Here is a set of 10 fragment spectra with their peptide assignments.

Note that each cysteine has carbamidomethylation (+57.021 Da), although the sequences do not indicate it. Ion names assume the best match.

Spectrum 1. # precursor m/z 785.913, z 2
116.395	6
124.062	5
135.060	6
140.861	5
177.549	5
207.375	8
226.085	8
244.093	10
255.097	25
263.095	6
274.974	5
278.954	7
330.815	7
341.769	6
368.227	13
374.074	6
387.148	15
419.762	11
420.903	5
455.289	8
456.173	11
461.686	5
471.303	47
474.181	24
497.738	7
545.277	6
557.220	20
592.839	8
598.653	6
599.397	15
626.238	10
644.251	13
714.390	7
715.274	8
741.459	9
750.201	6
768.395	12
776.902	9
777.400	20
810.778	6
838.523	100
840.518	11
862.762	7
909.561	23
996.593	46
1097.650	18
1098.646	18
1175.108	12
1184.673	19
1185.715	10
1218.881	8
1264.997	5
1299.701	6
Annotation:
244.093 internal EN
255.097 b2-H2O
368.227 internal PAAK
387.148 b3
419.762 y8²⁺
455.289 y9²⁺
456.173 b4-H2O
471.303 y4
474.181 b4
557.220 b5-H2O
592.839 y12²⁺
599.397 y5
644.251 b6-H2O
714.390 y14²⁺
776.902 precursor-H2O²⁺
777.400 precursor-NH3²⁺
838.523 y8
909.561 y9
996.593 y10
1097.650 y11
1098.646 y11 13C
1184.673 y12
Peptide: [Acetyl]-TENSTSAPAAKPKRA
Certainty: almost certain
Formula: C65H111N21O24 | Matched intensity: 69% | Protein's organism: Homo sapiens | Observed mass: 1569.811 Da

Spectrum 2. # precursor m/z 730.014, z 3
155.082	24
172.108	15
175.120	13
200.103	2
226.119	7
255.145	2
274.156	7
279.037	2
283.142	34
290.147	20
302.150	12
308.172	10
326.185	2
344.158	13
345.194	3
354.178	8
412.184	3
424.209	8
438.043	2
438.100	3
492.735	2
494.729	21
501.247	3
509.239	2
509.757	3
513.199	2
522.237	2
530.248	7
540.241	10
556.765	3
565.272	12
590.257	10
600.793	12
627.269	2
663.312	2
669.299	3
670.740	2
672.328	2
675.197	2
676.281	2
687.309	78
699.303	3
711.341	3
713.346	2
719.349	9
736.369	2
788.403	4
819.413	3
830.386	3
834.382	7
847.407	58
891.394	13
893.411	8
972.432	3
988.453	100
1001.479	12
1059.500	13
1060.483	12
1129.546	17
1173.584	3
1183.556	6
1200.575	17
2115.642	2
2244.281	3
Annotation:
155.082 internal PG
172.108 internal QA-CO
175.120 y1
200.103 internal QA
226.119 internal PQ
283.142 internal PQG
290.147 y2
302.150 internal PGF
308.172 b3
344.158 y7²⁺
354.178 internal PGQA
412.184 internal PQGE
424.209 b8²⁺
492.735 b10-NH3²⁺
494.729 y10²⁺
501.247 b10²⁺
513.199 internal PGGADD
530.248 y11²⁺
540.241 internal PQGEQ
556.765 b11-NH3²⁺
565.272 b11²⁺
590.257 y6
600.793 b12²⁺
669.299 y7-H2O
687.309 y7
719.349 b7
819.413 a8
830.386 b8-NH3
834.382 y8
847.407 b8
891.394 y9
988.453 y10
1001.479 b10
1059.500 y11
1129.546 b11
1183.556 b12-NH3
1200.575 b12
Peptide: IGHPQGEQPGQAPGFPGGADDR
Certainty: almost certain
Formula: C93H138N30O32 | Matched intensity: 87% | Protein's organism: Homo sapiens | Observed mass: 2187.020 Da

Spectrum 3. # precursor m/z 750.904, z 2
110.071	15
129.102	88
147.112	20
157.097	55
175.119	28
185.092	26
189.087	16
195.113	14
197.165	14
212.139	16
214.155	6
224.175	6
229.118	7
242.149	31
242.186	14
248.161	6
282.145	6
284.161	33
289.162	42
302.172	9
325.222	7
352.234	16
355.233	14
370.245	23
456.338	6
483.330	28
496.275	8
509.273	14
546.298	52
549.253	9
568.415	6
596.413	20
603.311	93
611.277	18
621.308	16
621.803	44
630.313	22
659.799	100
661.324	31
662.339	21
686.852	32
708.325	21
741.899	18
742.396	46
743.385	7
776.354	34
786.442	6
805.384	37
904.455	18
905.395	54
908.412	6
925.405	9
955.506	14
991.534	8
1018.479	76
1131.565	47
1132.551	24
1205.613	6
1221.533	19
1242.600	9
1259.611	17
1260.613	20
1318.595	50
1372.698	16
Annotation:
175.119 y1
214.155 internal LQ-CO
224.175 b2-H2O
242.149 internal LQ
242.186 b2
289.162 y2
352.234 b3-H2O
355.233 internal LQL
370.245 b3
483.330 b4
546.298 y4
568.415 a5
596.413 b5
621.308 y10-H2O²⁺
621.803 y10-NH3²⁺
630.313 y10²⁺
661.324 y5
686.852 y11²⁺
741.899 precursor-H2O²⁺
742.396 precursor-NH3²⁺
776.354 y6
905.395 y7
955.506 b8
1018.479 y8
1131.565 y9
1242.600 y10-NH3
1259.611 y10
1260.613 y10 13C
1372.698 y11
Peptide: KLQLLEDDKENR
Certainty: almost certain
Formula: C63H109N19O23 | Matched intensity: 49% | Protein's organism: Homo sapiens | Observed mass: 1499.793 Da

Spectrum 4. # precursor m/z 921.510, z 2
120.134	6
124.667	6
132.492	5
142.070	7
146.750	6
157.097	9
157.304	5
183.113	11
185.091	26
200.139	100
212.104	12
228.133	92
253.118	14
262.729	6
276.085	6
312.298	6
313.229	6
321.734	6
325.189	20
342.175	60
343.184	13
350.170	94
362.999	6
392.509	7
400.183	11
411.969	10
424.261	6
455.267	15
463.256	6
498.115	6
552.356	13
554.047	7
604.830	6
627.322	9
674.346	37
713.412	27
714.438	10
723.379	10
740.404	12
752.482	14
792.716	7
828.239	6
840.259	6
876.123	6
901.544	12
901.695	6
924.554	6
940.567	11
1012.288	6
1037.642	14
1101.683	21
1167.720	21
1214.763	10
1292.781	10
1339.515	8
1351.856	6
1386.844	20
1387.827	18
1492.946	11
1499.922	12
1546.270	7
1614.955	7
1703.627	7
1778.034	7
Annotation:
157.097 internal PS-CO
185.091 internal PS
200.139 a2
212.104 internal PN
228.133 b2
253.118 y2
325.189 internal PNL
342.175 b3
350.170 y3
400.183 internal NIGD
455.267 b4
463.256 y4
627.322 b6
674.346 y6
723.379 b7-NH3
740.404 b7
Peptide: NINIGDISIKVPNLPSF via the M+1 peak
Certainty: highly likely
Formula: C84H137N21O25 | Matched intensity: 54% | Protein's organism: Homo sapiens | Observed mass: 1841.005 Da (M+1 peak)

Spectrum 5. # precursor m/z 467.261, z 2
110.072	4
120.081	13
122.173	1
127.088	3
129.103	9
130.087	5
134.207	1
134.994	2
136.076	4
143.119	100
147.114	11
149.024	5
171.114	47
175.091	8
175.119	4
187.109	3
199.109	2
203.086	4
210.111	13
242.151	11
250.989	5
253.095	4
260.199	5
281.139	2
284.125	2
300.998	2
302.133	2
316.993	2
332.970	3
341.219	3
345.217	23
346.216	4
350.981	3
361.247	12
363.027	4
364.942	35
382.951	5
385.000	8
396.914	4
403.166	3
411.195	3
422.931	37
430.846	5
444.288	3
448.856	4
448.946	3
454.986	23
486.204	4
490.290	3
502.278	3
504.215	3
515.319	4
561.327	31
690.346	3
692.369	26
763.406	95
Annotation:
129.103 y1-H2O
130.087 y1-NH3
143.119 a2
147.114 y1
171.114 b2
175.091 internal AM-CO
203.086 internal AM
242.151 b3
260.199 y2
361.247 y3
403.166 internal AMAE
490.290 y4
561.327 y5
692.369 y6
763.406 y7
Peptide: AVAMAETLK
Certainty: almost certain
Formula: C40H72N10O13S | Matched intensity: 58% | Protein's organism: Homo sapiens | Observed mass: 932.507 Da

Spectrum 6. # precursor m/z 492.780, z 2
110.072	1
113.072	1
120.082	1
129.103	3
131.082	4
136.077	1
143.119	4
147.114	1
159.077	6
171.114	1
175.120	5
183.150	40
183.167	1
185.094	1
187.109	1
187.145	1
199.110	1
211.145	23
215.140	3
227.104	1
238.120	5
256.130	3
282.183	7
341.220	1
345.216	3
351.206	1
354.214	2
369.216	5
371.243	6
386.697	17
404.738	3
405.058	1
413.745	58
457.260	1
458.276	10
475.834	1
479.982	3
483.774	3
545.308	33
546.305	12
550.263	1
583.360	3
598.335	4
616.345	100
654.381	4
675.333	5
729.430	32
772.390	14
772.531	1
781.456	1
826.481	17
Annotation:
131.082 a2
159.077 b2
175.120 y1
183.150 internal PL-CO
185.094 internal SP
211.145 internal PL
238.120 b3-H2O
256.130 b3
282.183 internal PLA
341.220 a4
351.206 b4-H2O
354.214 y3-NH3
369.216 b4
371.243 y3
404.738 y8-H2O²⁺
413.745 y8²⁺
457.260 y9²⁺
458.276 y4
483.774 precursor-H2O²⁺
545.308 y5
598.335 y6-H2O
616.345 y6
729.430 y7
826.481 y8
Peptide: ASPLASSPVR
Certainty: almost certain
Formula: C42H73N13O14 | Matched intensity: 80% | Observed mass: 983.545 Da

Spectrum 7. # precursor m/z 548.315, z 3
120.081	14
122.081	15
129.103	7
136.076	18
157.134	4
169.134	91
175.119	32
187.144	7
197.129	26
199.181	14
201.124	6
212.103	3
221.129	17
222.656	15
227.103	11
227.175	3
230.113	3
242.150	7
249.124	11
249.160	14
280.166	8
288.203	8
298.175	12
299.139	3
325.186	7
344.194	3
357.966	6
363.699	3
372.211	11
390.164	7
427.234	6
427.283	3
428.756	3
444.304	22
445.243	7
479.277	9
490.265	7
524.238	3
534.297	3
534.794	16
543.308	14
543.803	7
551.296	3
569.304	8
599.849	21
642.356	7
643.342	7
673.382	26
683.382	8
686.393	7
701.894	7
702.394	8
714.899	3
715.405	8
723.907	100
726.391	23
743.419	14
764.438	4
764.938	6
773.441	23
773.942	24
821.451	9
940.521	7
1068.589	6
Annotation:
120.081 immonium F
169.134 a2
175.119 y1
197.129 b2
201.124 internal VT
212.103 internal QT-H2O
221.129 internal TF-CO
222.656 y3²⁺
230.113 internal QT
242.150 internal IQ
249.124 internal TF
280.166 y4²⁺
298.175 b3
363.699 y6-NH3²⁺
372.211 y6²⁺
427.234 b4-H2O
428.756 y7²⁺
444.304 y3
445.243 b4
479.277 y8²⁺
490.265 internal TFIQ
534.297 y9-H2O²⁺
534.794 y9-NH3²⁺
543.308 y9²⁺
569.304 internal PSDLR
599.849 y10²⁺
673.382 y11²⁺
686.393 b6
714.899 y12-H2O²⁺
723.907 y12²⁺
726.391 y6-NH3
743.419 y6
764.438 y13-H2O²⁺
764.938 y13-H2O²⁺ 13C
773.441 y13²⁺
773.942 y13²⁺ 13C
940.521 y8-NH3
1068.589 y9-NH3
Peptide: PVTFIQTLPSDLRR
Certainty: almost certain
Formula: C74H123N21O21 | Matched intensity: 76% | Protein's organism: Homo sapiens | Observed mass: 1641.923 Da

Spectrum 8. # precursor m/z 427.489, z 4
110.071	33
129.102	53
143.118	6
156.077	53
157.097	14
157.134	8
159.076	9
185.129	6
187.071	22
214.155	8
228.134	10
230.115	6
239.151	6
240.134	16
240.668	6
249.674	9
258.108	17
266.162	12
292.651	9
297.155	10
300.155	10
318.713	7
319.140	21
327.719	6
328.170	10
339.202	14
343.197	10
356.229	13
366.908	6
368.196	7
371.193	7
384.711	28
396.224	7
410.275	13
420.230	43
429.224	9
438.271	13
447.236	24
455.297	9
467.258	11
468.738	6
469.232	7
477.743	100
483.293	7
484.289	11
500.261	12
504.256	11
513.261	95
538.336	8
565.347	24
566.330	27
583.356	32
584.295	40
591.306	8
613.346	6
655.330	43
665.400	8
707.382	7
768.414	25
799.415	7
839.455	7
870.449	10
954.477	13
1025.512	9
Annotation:
110.071 immonium H
129.102 internal GV-CO
156.077 y1
157.097 internal GV
157.134 internal AL-CO
159.076 internal AN[Deamidated]-CO
185.129 internal AL
187.071 internal AN[Deamidated]
228.134 internal VAG
239.151 b2-H2O
240.134 b2-NH3
258.108 internal AN[Deamidated]A
266.162 internal HK
292.651 y4²⁺
300.155 internal N[Deamidated]AL
319.140 y2
328.170 y5²⁺
339.202 b3-NH3
356.229 b3
371.193 internal AN[Deamidated]AL
384.711 y6²⁺
420.230 y7²⁺
429.224 y3-H2O
438.271 b4-NH3
447.236 y3
455.297 b4
469.232 y8-NH3²⁺
477.743 y8²⁺
500.261 internal AHKY
513.261 y9²⁺
565.347 b6-H2O
566.330 b6-NH3
583.356 b6
584.295 y4
591.306 y11²⁺
655.330 y5
665.400 b7-NH3
768.414 y6
839.455 y7
954.477 y8
1025.512 y9
Peptide: QKVVAGVAN[Deamidated]ALAHKYH
Certainty: almost certain
Formula: C77H123N23O21 | Matched intensity: 83% | Observed mass: 1705.927 Da

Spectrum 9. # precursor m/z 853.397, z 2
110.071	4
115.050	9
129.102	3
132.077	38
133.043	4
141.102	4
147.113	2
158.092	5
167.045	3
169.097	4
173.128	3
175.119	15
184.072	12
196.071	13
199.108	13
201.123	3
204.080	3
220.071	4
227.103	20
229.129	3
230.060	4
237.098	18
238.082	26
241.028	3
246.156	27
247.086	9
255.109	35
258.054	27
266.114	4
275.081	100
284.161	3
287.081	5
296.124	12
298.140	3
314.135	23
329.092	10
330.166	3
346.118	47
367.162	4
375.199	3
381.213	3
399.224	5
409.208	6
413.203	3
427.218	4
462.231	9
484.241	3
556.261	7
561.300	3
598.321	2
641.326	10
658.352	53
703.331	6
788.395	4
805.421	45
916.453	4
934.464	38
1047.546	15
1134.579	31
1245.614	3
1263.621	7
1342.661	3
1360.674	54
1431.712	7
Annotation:
133.043 immonium C(cam)
141.102 internal AP-CO
158.092 y1-NH3
169.097 internal AP
173.128 internal SI-CO
175.119 y1
199.108 internal PE-CO
201.123 internal SI
227.103 internal PE
229.129 y2-NH3
246.156 y2
247.086 a2
258.054 b2-NH3
275.081 b2
284.161 internal PVS
296.124 internal PES-H2O
298.140 internal APE
314.135 internal PES
329.092 b3-NH3
330.166 internal ESI
346.118 b3
375.199 y3
413.203 internal PVSE
427.218 internal PESI
462.231 y4
484.241 internal PVSEA
556.261 internal PESIE
561.300 y5
641.326 y6-NH3
658.352 y6
703.331 internal PESIEF
788.395 y7-NH3
805.421 y7
916.453 y8-H2O
934.464 y8
1047.546 y9
1134.579 y10
1245.614 y11-H2O
1263.621 y11
1342.661 y12-H2O
1360.674 y12
1431.712 y13
Peptide: NCAPESIEFPVSEAR
Certainty: almost certain
Formula: C72H112N20O26S | Matched intensity: 76% | Protein's organism: Homo sapiens | Observed mass: 1704.779 Da

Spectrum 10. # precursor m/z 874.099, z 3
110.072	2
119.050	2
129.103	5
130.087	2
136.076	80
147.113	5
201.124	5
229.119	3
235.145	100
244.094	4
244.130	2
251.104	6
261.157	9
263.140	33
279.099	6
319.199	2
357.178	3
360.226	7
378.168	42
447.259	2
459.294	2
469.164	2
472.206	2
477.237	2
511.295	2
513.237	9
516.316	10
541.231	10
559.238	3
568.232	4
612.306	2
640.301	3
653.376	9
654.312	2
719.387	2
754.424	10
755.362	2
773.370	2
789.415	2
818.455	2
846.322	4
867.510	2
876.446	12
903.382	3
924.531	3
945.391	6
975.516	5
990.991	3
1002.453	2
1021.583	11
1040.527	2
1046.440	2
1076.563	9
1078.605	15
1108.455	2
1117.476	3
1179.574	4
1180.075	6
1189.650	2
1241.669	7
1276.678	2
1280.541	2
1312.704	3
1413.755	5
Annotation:
110.072 immonium H
129.103 y1-H2O
130.087 y1-NH3
136.076 immonium Y
147.113 y1
201.124 internal VT
235.145 a2
244.130 y2-NH3
251.104 internal DY-CO
261.157 y2
263.140 b2
279.099 internal DY
360.226 y3
378.168 b3
459.294 y4
469.164 internal NCGH
477.237 internal VDYV
511.295 y10²⁺
513.237 a4
516.316 y5
541.231 b4
612.306 a5
640.301 b5
653.376 y6
754.424 y7
867.510 y8
924.531 y9
990.991 y19²⁺
1021.583 y10
1040.527 y20²⁺
1078.605 y11
1108.455 b9
1179.574 y22²⁺
1180.075 y22²⁺ 13C
1241.669 y12
1312.704 y13
1413.755 y14
Peptide: YVDYVNCGHVTAYGPGLTHGVVNK
Certainty: almost certain
Formula: C117H174N32O35S | Matched intensity: 83% | Protein's organism: Homo sapiens | Observed mass: 2619.275 Da

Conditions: Sampled organism(s): Homo sapiens. The experiment used HCD for fragmentation.